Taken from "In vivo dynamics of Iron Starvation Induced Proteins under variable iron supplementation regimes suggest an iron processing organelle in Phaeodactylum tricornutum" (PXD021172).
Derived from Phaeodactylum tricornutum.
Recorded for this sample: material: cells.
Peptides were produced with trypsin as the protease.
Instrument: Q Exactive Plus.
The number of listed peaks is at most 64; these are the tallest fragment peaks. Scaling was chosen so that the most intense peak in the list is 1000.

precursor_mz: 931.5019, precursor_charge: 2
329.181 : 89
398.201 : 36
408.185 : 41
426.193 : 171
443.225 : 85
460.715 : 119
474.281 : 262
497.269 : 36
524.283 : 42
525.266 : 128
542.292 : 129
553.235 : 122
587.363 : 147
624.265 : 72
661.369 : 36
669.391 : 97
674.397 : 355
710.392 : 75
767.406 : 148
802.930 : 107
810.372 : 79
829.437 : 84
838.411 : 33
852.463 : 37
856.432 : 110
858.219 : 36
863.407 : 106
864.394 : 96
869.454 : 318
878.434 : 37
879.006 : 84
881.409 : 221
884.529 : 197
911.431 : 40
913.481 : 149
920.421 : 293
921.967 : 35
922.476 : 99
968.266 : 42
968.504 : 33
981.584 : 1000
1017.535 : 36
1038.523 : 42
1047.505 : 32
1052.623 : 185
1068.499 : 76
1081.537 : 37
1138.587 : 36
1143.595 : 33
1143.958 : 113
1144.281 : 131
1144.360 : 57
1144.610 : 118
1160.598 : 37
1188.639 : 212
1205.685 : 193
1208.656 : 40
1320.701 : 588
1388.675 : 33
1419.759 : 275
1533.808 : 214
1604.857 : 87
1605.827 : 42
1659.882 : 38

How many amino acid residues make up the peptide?
Peptide length = 17 residues.

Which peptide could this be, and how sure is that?
ASVANVDH(ox)APPLSIWLR
Confidence: very likely
Alternative assignments: nothing close

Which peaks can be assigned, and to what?
474.281 y3 +WLR
587.363 y4 +I
674.397 y5 +S
884.529 y7 +PL
981.584 y8 +P
1052.623 y9 +A
1205.685 y10 +H(ox)
1320.701 y11 +D
1419.759 y12 +V
710.392 y12^2+
1533.808 y13 +N
767.406 y13^2+
1604.857 y14 +A
802.930 y14^2+
852.463 y15^2+ +V
329.181 b4
443.225 b5 +N
542.292 b6 +V
810.372 b8 +DH(ox)
881.409 b9 +A
1188.639 y10-17
426.193 b5-17
524.283 b6-18
525.266 b6-17
863.407 b9-18